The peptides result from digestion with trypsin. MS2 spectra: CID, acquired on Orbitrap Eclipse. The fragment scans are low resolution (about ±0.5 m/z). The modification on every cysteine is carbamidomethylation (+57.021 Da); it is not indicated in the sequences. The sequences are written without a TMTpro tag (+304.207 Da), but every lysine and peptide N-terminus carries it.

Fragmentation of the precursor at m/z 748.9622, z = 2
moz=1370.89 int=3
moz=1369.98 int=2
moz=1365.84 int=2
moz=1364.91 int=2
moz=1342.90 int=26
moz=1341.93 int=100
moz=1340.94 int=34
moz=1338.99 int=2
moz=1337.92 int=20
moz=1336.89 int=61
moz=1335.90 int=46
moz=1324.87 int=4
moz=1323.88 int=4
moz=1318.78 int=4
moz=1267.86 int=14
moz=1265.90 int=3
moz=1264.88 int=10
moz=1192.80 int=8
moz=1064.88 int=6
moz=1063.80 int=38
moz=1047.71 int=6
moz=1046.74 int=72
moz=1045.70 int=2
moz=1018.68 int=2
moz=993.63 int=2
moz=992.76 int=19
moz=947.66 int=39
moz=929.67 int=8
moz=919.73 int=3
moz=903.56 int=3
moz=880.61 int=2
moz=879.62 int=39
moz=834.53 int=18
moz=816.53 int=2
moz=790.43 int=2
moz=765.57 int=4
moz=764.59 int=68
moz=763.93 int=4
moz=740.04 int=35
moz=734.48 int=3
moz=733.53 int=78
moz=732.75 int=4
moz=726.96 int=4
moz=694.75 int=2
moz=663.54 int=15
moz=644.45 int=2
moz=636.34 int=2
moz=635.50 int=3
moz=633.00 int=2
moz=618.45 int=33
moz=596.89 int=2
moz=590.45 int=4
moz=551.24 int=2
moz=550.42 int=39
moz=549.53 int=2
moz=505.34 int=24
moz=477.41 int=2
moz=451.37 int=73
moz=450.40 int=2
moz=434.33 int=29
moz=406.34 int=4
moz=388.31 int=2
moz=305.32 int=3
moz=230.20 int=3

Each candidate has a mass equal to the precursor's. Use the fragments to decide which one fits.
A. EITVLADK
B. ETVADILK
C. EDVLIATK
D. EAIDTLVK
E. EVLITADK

Choice D, EAIDTLVK.

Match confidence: near certain
Peak annotations: 406.34 is a1; 434.33 is b1; 451.37 is y1; 477.41 is a2; 505.34 is b2; 550.42 is y2; 551.24 is y2 isotope; 590.45 is a3; 618.45 is b3; 663.54 is y3; 733.53 is b4; 734.48 is b4 isotope; 740.04 is precursor-H2O++; 764.59 is y4; 765.57 is y4 isotope; 816.53 is b5-H2O; 834.53 is b5; 879.62 is y5; 880.61 is y5 isotope; 929.67 is b6-H2O; 947.66 is b6; 992.76 is y6; 993.63 is y6 isotope; 1018.68 is a7; 1045.70 is y7-H2O; 1046.74 is b7; 1047.71 is b7 isotope; 1063.80 is y7; 1064.88 is y7 isotope